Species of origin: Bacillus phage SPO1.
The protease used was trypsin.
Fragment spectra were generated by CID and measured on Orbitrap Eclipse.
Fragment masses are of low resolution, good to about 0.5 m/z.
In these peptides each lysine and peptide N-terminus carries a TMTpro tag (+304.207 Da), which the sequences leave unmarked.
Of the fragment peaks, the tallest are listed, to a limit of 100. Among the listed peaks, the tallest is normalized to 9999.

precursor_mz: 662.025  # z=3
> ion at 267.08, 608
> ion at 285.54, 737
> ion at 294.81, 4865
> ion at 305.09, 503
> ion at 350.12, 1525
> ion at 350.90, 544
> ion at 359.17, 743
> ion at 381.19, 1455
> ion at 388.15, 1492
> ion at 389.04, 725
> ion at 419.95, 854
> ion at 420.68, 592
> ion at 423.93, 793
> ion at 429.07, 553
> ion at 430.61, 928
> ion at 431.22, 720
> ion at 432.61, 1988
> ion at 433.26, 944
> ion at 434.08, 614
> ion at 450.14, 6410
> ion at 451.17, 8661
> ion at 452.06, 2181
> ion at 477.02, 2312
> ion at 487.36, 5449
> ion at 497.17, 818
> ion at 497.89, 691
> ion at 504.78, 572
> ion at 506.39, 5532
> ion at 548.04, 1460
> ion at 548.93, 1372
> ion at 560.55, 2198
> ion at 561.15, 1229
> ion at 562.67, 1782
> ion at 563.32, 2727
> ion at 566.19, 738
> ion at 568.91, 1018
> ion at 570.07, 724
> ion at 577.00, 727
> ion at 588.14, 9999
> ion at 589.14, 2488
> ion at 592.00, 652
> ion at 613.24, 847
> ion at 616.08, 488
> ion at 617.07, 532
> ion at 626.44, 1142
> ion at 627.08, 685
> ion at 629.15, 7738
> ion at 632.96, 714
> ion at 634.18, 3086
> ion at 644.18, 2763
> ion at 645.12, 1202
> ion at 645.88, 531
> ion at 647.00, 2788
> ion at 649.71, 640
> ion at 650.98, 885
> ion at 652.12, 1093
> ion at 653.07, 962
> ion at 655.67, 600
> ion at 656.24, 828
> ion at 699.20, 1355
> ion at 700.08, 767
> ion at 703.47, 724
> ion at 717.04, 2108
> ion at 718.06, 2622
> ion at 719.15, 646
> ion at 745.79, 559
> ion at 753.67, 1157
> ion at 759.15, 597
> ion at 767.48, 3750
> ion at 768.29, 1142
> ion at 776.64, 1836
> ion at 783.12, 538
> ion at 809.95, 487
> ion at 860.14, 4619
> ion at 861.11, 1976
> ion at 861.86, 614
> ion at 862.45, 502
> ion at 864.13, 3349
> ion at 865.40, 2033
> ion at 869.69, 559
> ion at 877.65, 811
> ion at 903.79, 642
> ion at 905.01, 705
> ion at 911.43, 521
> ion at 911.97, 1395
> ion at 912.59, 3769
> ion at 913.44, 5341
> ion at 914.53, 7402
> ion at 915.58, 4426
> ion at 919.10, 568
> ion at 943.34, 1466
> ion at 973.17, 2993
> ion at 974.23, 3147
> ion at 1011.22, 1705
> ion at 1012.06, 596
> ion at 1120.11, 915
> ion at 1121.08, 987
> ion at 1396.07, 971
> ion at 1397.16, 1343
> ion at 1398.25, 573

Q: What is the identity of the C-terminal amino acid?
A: Lysine [K].

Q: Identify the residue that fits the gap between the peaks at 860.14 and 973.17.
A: The peaks are 113.03 apart, matching leucine or isoleucine (L/I) with residue mass 113.08.

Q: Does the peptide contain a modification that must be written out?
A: No, nothing to report.

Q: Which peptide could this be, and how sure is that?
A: DEDPVLFFEHK
ID confidence: secure, 99%

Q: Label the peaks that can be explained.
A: y2²⁺ = 294.81 | y3²⁺ = 359.17 | b1 = 419.95 | b5²⁺ = 430.61 | y4²⁺ = 432.61 | y1 = 451.17 | y1 iso1 = 452.06 | b6²⁺ = 487.36 | y5-H2O²⁺ = 497.17 | y5²⁺ = 506.39 | b7²⁺ = 560.55 | y6²⁺ = 562.67 | y2 = 588.14 | y2 iso1 = 589.14 | b8²⁺ = 634.18 | y3-H2O or b9²⁺ = 699.20 | y3 = 717.04 | y9²⁺ = 718.06 | b10²⁺ = 767.48 | b5 = 860.14 | b5 iso1 = 861.11 | y4 = 864.13 | b6 = 973.17 | y5 = 1011.22 | y5 iso1 = 1012.06

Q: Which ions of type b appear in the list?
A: b1, b5, b6, b7, b8 and b10.